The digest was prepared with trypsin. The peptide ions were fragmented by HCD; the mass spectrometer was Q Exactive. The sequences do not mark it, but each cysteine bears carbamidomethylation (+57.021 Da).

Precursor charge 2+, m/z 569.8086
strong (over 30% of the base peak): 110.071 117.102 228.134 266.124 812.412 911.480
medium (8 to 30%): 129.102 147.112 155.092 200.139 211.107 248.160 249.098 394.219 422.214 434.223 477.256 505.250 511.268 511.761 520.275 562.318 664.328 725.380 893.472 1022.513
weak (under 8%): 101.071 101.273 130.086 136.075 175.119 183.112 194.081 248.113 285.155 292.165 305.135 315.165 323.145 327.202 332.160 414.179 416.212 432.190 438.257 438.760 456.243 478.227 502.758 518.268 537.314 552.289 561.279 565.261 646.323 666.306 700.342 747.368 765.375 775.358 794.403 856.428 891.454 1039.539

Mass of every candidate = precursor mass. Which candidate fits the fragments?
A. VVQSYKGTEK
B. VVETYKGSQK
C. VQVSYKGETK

Select C (VQVSYKGETK). Matches (b and y ions) = 8 for A, 3 for B and 13 for C.

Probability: 99%
Interpreted peaks:
- 101.071: imm Q
- 129.102: y1-H2O+
- 130.086: y1-NH3+
- 136.075: imm Y
- 147.112: y1+
- 200.139: a2+
- 211.107: b2-NH3+
- 228.134: b2+
- 248.160: y2+
- 292.165: int(YK)
- 315.165: int(QVS)
- 327.202: b3+
- 416.212: y4-H2O+
- 434.223: y4+
- 456.243: y8++
- 478.227: int(QVSY)
- 511.268: y9-H2O++
- 511.761: y9-NH3++
- 520.275: y9++
- 562.318: y5+
- 725.380: y6+
- 794.403: y7-H2O+
- 812.412: y7+
- 891.454: b8+
- 893.472: y8-H2O+
- 911.480: y8+
- 1022.513: y9-NH3+
- 1039.539: y9+